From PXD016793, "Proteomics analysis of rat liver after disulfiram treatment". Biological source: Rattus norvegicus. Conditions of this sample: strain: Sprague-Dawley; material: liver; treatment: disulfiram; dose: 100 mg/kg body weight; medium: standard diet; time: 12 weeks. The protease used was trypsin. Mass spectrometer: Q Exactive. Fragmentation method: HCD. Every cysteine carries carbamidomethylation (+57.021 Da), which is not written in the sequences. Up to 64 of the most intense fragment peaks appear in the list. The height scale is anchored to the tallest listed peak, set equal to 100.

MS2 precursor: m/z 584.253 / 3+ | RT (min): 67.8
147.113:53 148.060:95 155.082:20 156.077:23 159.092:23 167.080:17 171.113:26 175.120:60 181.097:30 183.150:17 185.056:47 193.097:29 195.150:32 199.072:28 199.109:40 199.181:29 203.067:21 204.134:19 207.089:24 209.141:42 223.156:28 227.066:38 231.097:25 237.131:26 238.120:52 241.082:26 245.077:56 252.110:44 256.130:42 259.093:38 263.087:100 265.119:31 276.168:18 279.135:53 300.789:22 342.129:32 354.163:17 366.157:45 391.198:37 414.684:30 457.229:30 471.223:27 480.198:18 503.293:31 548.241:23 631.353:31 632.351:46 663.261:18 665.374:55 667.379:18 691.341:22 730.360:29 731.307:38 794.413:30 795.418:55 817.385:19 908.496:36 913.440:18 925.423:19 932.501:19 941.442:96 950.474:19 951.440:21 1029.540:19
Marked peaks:
| m/z | ion |
|---|---|
| 263.09 | y2 |
| 941.44 | b8 |
| 148.06 | y1 |
| 245.08 | y2-H2O |
| 238.12 | internal-PTG-H2O |
| 366.16 | b6++ |
| 252.11 | b2 |
| 256.13 | internal-PTG |
| 731.31 | b6 |
| 414.68 | b7++ |
| 471.22 | b8++ |
| 663.26 | internal-PTGYED |
Leading candidate: HNPHMNPLPTGYEDE (prob. 0.90)
Mods: none
Backbone bonds with an ion: 6 of 14
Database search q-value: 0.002
Protein match: Cytochrome c oxidase subunit 6A1, mitochondrial (Cox6a1, P10818)
Protein positions: 97-111
Taxon: Rattus norvegicus
Precursor neutral mass: 1749.737 Da
Termini: one end was not made by the enzyme
Order taken from the database: H1-N2, P3-N6, P9-E13